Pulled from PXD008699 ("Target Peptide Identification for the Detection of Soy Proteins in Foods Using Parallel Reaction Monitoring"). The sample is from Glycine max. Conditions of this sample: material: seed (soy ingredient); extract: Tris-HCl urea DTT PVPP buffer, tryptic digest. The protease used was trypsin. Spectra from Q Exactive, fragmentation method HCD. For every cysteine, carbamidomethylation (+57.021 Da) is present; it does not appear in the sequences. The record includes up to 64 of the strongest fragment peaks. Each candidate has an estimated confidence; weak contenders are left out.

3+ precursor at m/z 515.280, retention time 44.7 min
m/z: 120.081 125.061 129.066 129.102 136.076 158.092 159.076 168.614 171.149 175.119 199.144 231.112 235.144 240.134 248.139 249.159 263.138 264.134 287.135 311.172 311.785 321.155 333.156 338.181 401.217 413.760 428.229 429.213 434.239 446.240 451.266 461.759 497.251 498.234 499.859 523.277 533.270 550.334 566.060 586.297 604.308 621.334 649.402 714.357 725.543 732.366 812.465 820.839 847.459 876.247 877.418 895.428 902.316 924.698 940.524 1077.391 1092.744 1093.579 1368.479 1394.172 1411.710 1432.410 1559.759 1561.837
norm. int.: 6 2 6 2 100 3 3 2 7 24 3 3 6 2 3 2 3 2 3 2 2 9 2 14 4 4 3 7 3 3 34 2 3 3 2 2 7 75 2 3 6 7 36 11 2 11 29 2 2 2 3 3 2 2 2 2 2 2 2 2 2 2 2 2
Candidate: QFGLSAQYVVLYR
Probability: 0.99
Close rivals: none found
PTMs: none
Formula: C73H110N18O19
Intensity explained: 84%
Bonds covered: 10 of 12
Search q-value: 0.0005
Order taken from the database: Q1-G3
Annotation: {"immonium Y": 136.076, "y4": 550.334, "y5": 649.402, "y3": 451.266, "y6": 812.465, "y1": 175.119, "y2": 338.181, "b7": 732.366, "b7-H2O": 714.357, "y2-NH3": 321.155, "b4-NH3": 429.213, "b5": 533.270, "int(VV-CO)": 171.149, "b6": 604.308, "int(YV-CO)": 235.144, "immonium F": 120.081, "y1-NH3": 158.092, "b4-H2O": 428.229, "int(VV)": 199.144, "b8-H2O": 877.418, "b6-H2O": 586.297, "y3-NH3": 434.239, "int(SA)": 159.076, "b8": 895.428, "int(YV)": 263.138, "a2": 248.139, "int(SAQ)": 287.135, "b4": 446.240, "y7": 940.524, "b3": 333.156}